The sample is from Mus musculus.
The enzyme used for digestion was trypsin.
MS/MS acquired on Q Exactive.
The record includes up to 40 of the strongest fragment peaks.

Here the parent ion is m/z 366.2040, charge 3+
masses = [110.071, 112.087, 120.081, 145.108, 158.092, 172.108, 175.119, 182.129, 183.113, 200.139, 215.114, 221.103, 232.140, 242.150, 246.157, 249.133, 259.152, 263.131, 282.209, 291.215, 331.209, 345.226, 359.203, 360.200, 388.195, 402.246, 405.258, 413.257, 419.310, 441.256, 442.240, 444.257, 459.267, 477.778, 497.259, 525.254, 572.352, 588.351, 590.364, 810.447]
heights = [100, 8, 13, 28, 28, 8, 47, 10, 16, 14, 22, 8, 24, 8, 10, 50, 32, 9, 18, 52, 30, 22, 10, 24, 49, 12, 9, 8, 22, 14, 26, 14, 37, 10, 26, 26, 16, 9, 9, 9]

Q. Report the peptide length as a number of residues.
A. A total of 8 residues.

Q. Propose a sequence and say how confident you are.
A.
1) (itraq4)-NEHIQVGR | 0.99

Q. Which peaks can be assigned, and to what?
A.
immonium H 110.071
immonium R-NH3 112.087
whole tag 145.108
y1-NH3 158.092
y1 175.119
y2-NH3 215.114
y2 232.140
internal IQ 242.150
b1 259.152
b3++ 263.131
y3 331.209
prec-H2O+++ 360.200
b2 388.195
y4-H2O 441.256
y4-NH3 442.240
y4 459.267
a3 497.259
b3 525.254
y5 572.352

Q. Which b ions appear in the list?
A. b1, b2 and b3.